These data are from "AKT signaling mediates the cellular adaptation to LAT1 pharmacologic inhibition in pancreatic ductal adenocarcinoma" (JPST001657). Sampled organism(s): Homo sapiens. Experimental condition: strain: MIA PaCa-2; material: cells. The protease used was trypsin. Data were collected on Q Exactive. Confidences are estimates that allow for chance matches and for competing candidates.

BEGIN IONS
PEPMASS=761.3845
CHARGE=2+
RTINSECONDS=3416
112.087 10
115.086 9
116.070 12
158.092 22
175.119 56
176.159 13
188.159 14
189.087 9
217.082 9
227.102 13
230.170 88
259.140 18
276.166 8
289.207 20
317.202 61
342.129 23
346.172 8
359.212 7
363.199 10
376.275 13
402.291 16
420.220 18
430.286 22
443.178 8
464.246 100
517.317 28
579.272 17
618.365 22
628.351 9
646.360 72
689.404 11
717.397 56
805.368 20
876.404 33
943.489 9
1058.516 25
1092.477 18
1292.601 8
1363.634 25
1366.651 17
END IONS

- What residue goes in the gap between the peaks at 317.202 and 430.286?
  Between the peaks lies a gap of 113.084, matching leucine or isoleucine (L/I), for which the residue mass is 113.084.

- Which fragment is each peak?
  464.25 (y4), 230.17 (cleaved tag), 646.36 (b4), 317.20 (b1), 175.12 (y1), 717.40 (b5), 876.40 (y8), 517.32 (b3), 1058.52 (b8), 342.13 (int. PED), 430.29 (b2), 158.09 (y1-NH3), 618.37 (a4), 289.21 (a1), 805.37 (y7), 259.14 (y2-NH3), 1092.48 (y10), 579.27 (y5), 402.29 (a2), 227.10 (int. PE), 689.40 (a5), 112.09 (imm R-NH3), 363.20 (y3), 628.35 (b4-H2O), 943.49 (b7), 217.08 (int. SE), 189.09 (int. TS), 443.18 (int. PEDT), 346.17 (y3-NH3), 276.17 (y2)

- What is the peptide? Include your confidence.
  [TMT6plex]-SLSEAPEDTSTR
How sure: confident

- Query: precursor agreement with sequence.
  From the calculated m/z, 761.3833, an error of +1.5 ppm follows.